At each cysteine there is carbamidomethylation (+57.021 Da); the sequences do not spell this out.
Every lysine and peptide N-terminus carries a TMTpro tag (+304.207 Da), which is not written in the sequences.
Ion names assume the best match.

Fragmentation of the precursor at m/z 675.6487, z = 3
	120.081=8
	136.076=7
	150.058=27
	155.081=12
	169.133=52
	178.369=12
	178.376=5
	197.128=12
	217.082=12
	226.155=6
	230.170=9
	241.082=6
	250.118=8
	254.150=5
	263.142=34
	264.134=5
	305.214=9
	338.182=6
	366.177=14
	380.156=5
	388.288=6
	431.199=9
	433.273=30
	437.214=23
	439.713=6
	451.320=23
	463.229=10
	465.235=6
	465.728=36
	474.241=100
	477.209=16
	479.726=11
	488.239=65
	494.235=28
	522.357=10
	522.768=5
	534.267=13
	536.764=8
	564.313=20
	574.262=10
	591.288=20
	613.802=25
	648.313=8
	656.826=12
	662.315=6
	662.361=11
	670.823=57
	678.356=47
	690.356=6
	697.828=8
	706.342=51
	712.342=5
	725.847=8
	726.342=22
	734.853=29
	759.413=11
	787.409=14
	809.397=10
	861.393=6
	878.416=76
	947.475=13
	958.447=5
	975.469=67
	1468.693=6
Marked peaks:
ion	m/z
y1	150.058
y2	263.142
b1	433.273
b2	564.313
b3	678.356
b4	809.397
b5-H3PO4	878.416
b6-H3PO4	975.469
b12-H3PO4	1468.693
internal GPV	254.150
internal PPGN	366.177
internal PPGNA	437.214
internal PPPGN	463.229
internal PPGNAG	494.235
internal PPPGNA	534.267
whole tag	305.214
Potential peptides:
1) QMNMS(+79.97)PPPGNAGPVIM (almost certain, 99%)
Formula: C77[13C]7H139N20[15N]2O27PS3; Calculated monoisotopic mass: 2023.9255 Da; Backbone bonds with an ion: 6 of 15; Observed mass: 2023.924 Da; Order taken from the database: S5-V14

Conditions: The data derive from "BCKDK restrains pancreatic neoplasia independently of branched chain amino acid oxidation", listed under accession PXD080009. The sample material stems from Mus musculus. Sample details: material: pancreas tissue; extract: phosphopeptide enrichment (Fe-NTA). The protein sample was treated with trypsin for digestion. Instrument and fragmentation method: Orbitrap Fusion Lumos, HCD.